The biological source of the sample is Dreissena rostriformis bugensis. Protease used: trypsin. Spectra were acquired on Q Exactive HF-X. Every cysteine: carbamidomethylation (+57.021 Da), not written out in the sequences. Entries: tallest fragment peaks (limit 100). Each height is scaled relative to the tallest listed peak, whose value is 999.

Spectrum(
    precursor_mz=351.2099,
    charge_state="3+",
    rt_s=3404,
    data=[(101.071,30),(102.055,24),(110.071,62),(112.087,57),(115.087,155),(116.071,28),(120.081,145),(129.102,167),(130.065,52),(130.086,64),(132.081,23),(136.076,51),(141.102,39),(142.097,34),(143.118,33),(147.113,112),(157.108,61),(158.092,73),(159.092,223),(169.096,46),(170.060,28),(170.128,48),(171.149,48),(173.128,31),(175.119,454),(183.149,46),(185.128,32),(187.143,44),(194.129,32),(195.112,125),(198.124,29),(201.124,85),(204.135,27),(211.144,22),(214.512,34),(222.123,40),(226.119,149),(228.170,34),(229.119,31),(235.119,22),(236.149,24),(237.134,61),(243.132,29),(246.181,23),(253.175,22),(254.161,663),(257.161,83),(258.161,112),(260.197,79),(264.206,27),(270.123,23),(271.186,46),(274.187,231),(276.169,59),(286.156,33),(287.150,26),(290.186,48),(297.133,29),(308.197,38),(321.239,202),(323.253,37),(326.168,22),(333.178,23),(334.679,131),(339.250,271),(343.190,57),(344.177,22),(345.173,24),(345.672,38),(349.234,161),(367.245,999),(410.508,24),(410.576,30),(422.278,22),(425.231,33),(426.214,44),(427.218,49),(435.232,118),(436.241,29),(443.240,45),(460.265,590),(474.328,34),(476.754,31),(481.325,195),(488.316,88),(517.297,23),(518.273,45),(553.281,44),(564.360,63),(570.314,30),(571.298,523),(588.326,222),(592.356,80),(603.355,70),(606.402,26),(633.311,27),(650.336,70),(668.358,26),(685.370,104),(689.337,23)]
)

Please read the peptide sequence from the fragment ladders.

Taking the precursor at m/z 351.2099 with its charge of 3+, we get a neutral mass of 1050.608 Da.

From a start of water plus a proton (19.018), the y ions read from the C-terminal end:
y1 175.119: +156.101 = R
y2 274.187: +99.068 = V
y3 460.265: +186.078 = W
y4 588.326: +128.061 = Q
Last y ion to MH+: 463.29 = an unassigned stretch

b ladder, read from the N-terminal end, beginning with a proton (1.007):
b2 254.161: +253.154 = a gap, perhaps P + R
b3 367.245: +113.084 = L/I
b5 592.356: +225.111 = a gap, perhaps P + Q
Remainder from the last b ion to MH+ minus water: 441.25 = an unassigned stretch

b 367.245 plus y 588.326 differs from the neutral mass plus two protons by 97.05 = P

Result: [gap 253.154]LPQWVR, incomplete where a mass is shown. I and L are not distinguished.

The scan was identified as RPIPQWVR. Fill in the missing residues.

253.154 Da is RP, whose residues add up to 253.154.
Whole peptide: calculated 1050.609 Da, measured 1050.608.

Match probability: 99%
Peak assignments: {"175.119": "y1", "274.187": "y2", "460.265": "y3", "588.326": "y4", "343.190": "y5 2+", "254.161": "b2", "367.245": "b3", "592.356": "b5", "157.108": "y1-H2O", "158.092": "y1-NH3", "257.161": "y2-NH3", "443.240": "y3-NH3", "222.123": "y3-NH3 2+", "570.314": "y4-H2O", "571.298": "y4-NH3", "286.156": "y4-NH3 2+", "668.358": "y5-NH3", "334.679": "y5-NH3 2+", "236.149": "b2-H2O", "237.134": "b2-NH3", "349.234": "b3-H2O", "339.250": "a3", "564.360": "a5", "183.149": "internal PI-CO", "198.124": "internal PQ-CO", "211.144": "internal PI", "226.119": "internal PQ", "308.197": "internal PIP", "101.071": "immonium Q", "112.087": "immonium R-NH3", "159.092": "immonium W"}